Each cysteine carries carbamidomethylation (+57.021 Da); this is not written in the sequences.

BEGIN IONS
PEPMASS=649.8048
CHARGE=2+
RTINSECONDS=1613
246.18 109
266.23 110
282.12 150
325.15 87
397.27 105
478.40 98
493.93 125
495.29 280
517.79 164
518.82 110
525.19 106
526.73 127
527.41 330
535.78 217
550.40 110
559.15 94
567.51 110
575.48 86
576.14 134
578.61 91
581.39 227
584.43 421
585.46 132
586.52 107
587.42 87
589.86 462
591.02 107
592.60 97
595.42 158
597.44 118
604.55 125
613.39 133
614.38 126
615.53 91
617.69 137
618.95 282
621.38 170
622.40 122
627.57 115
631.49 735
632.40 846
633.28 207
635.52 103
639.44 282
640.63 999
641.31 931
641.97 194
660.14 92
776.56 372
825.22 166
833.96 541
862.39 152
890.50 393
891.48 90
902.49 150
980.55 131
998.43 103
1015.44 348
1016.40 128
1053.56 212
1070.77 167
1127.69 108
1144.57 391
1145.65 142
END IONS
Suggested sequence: MNYNHNQIEK[Label:13C(6)15N(2)] - very high, 99%
Modifications: a heavy SILAC label on K10
Elemental formula: C48[13C]6H83N15[15N]2O18S
Theoretical neutral mass: 1297.5965 Da
Matched intensity: 37%
Source protein: Leucine--tRNA ligase (leuS, P67512)
Location: 1-10
Organism: Staphylococcus aureus
Observed mass: 1297.595 Da
Peak assignments:
246.18 → b2
266.23 → y2-H2O
397.27 → y3
495.29 → a4
527.41 → y8++
584.43 → y9++
621.38 → y5-H2O
639.44 → y5
640.63 → precursor-H2O++
776.56 → y6
890.50 → y7
891.48 → y7 M+1
902.49 → b7
998.43 → b8-NH3
1015.44 → b8
1016.40 → b8 M+1
1053.56 → y8
1144.57 → b9
1145.65 → b9 M+1

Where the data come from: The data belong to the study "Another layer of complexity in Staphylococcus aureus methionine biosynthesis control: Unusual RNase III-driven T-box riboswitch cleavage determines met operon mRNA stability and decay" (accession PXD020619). Sample origin: Staphylococcus aureus subsp. aureus str. Newman. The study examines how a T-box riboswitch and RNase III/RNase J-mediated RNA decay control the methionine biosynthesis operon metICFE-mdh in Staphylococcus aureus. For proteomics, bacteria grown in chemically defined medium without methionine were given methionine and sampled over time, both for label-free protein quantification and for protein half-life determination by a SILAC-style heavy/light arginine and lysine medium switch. Proteins were subjected to digestion with trypsin. The data were collected using CID fragmentation. Low-resolution MS/MS; allow 0.5 m/z on fragment masses.